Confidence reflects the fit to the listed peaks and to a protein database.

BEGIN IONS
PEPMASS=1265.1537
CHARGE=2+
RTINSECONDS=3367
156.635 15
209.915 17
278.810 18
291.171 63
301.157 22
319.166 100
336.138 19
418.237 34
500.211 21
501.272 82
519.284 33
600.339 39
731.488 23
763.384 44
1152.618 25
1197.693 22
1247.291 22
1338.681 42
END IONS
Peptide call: (ac)-YIVTVSTGATGVADYLLTADDITK - 0.40
Observed mass: 2528.293 Da
Peak assignments: b2 (319.166), b4-H2O (501.272), a2 (291.171), y7 (763.384), y12 (1338.681), b5-H2O (600.339), b3 (418.237), b4 (519.284), y10 (1152.618), b2-H2O (301.157)

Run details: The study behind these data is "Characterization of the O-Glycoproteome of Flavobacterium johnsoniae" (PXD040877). Source organism: Flavobacterium johnsoniae UW101. Peptides were generated by digestion with trypsin. For these measurements the instrument was Orbitrap Fusion Lumos.